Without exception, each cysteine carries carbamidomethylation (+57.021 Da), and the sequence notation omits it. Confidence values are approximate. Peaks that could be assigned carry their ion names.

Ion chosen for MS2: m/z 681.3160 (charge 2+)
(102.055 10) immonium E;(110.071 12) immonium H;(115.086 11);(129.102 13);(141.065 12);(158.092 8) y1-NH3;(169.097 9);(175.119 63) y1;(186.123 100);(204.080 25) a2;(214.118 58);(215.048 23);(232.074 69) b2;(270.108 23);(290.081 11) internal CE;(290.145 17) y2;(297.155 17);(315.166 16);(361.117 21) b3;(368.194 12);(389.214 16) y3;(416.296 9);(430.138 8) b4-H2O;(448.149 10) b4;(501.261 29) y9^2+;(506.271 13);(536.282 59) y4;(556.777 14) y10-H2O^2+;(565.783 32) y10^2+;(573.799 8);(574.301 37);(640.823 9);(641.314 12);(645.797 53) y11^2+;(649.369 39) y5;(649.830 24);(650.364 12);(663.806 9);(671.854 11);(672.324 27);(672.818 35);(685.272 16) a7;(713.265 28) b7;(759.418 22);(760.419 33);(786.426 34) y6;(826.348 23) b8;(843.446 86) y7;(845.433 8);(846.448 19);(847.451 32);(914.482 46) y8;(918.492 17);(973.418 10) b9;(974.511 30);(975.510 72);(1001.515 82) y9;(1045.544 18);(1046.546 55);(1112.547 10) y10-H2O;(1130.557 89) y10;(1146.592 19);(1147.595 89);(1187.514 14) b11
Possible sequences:
1) ACESAGHIFVDR [99%]
Modified residues: only the fixed ones; Chemical formula: C57H88N18O19S; Monoisotopic mass: 1360.6194 Da; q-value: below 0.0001; Precursor neutral mass: 1360.617 Da; Residues whose order the peaks leave open: none
Probable co-eluting peptide: NVTAGASPMDIKR/2 at m/z 680.35, with b2 214.12, b3 315.17, y3 416.30, y6 759.42, y7 846.45, y9 974.51, y10 1045.54, y11 1146.59

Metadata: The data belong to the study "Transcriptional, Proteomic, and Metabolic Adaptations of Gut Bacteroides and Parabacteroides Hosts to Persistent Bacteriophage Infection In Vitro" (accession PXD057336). The digesting enzyme was trypsin. Run on Orbitrap Exploris 480, fragmented with HCD.